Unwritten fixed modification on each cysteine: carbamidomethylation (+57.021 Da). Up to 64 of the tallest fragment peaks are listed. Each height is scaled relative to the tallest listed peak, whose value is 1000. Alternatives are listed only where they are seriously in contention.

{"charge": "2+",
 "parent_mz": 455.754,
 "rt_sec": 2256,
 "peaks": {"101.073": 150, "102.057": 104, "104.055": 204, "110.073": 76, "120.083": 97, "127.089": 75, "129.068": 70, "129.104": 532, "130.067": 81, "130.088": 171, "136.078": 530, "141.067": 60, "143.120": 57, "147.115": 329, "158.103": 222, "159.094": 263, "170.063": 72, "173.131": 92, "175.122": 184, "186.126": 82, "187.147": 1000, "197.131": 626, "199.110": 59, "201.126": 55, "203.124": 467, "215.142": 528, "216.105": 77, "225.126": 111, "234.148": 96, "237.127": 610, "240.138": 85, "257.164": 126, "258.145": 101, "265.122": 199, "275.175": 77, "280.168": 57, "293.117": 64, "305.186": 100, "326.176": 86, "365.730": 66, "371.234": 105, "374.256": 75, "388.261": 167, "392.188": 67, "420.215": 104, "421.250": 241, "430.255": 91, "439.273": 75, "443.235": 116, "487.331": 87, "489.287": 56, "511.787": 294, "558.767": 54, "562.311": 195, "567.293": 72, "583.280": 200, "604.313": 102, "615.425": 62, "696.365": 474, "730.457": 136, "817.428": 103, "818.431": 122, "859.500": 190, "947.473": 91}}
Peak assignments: 187.15 = a2, 197.13 = b2-H2O, 129.10 = y1-H2O, 136.08 = imm Y, 215.14 = b2, 696.37 = y6, 147.12 = y1, 583.28 = y5, 130.09 = y1-NH3, 420.22 = y4, 305.19 = y3, 234.15 = y2, 392.19 = LYD internal
Hits:
  TLLYDASK, 0.80
  TILYDASK, 0.20
I/L variants: identical fragment masses.
Looks chimeric with: ELTYEDKVLQK [z=3] - 275.18 = y2, 388.26 = y3, 487.33 = y4, 615.43 = y5, 730.46 = y6, 859.50 = y7

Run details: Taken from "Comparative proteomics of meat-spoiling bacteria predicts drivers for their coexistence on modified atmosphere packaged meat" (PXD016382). Sample details: material: bacterial cells; medium: meat simulation medium; time: exponential growth phase. Peptides were produced with trypsin as the protease. Tandem mass spectra were obtained on Q Exactive HF-X by means of HCD fragmentation.